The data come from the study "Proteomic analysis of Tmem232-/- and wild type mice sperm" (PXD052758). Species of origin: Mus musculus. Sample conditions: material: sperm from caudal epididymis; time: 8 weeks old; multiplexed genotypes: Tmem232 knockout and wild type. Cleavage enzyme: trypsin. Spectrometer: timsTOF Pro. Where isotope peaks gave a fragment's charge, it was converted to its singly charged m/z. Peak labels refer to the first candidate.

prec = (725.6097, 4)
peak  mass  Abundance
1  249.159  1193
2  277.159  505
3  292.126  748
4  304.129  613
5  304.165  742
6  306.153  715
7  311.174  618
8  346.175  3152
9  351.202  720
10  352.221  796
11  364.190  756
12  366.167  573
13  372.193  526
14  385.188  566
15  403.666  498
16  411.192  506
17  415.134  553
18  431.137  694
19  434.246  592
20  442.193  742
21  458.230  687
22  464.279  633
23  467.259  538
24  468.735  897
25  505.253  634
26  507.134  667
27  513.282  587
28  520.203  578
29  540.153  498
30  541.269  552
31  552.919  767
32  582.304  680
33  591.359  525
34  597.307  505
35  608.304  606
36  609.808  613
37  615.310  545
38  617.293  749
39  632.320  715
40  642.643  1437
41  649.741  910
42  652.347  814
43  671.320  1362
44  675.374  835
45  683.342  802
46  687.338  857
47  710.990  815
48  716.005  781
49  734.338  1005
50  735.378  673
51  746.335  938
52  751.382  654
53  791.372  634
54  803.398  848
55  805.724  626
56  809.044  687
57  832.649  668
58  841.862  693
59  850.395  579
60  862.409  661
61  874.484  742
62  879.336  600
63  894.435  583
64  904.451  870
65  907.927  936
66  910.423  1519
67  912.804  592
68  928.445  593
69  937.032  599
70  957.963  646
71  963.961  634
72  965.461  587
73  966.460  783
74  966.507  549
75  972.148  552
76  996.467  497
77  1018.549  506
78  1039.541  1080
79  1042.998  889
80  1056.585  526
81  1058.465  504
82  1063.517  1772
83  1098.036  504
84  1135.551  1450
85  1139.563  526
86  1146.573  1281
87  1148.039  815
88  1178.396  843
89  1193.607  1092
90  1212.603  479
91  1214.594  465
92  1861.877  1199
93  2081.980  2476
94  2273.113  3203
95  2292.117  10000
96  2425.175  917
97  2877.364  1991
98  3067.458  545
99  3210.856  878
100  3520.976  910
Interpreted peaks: y3 +TWK = 434.25; y4 +Y = 597.31; y7 +GHH = 928.45; y12^3 = 505.25; y17 = 2081.98; y18^2 +L = 1098.04; y19 +P = 2292.12; y19^2 = 1146.57; y23^3 = 912.80; b2 +YL = 277.16; b3 +S = 364.19; b5 +IM = 608.30; y7-H2O = 910.42; b3-H2O = 346.18; a2 = 249.16
Hits:
1. YLSIMPLGTIHC(cam)IFHSTGHHYTWK [high]
Formula: C135H195N35O33S2; Error: -0.0 ppm; Intensity explained: 27%; Source protein: Oxysterol-binding protein 1 (Osbp, Q3B7Z2); Neutral mass: 2898.410 Da